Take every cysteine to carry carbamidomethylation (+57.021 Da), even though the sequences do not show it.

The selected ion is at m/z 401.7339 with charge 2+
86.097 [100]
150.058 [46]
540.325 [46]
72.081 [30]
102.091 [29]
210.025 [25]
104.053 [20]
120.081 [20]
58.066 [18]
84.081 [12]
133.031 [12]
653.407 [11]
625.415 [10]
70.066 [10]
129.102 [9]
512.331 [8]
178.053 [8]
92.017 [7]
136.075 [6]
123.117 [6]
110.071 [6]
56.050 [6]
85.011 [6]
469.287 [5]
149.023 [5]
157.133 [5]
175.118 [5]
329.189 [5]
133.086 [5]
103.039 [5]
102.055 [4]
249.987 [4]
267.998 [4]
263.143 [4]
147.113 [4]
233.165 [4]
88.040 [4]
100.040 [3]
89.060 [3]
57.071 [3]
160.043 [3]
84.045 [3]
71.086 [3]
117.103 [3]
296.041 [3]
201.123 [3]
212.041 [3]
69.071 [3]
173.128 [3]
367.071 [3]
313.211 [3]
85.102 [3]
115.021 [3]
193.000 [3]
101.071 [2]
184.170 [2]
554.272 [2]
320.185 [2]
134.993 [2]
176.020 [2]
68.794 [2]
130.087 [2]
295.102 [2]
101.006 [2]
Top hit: QRALAIM (prob. 65%)
Peak annotations: 84.05 -> imm(Q-NH3) | 86.10 -> imm(L/I) | 101.07 -> a1 | 104.05 -> imm(M) | 150.06 -> y1 | 263.14 -> y2 | 329.19 -> y6-NH3++ | 469.29 -> b4 | 512.33 -> a5 | 540.33 -> b5 | 625.42 -> a6 | 653.41 -> b6

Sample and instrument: Species in the dataset: Homo sapiens and Mus musculus. The proteins were cleaved with trypsin. Spectrometer: Q Exactive.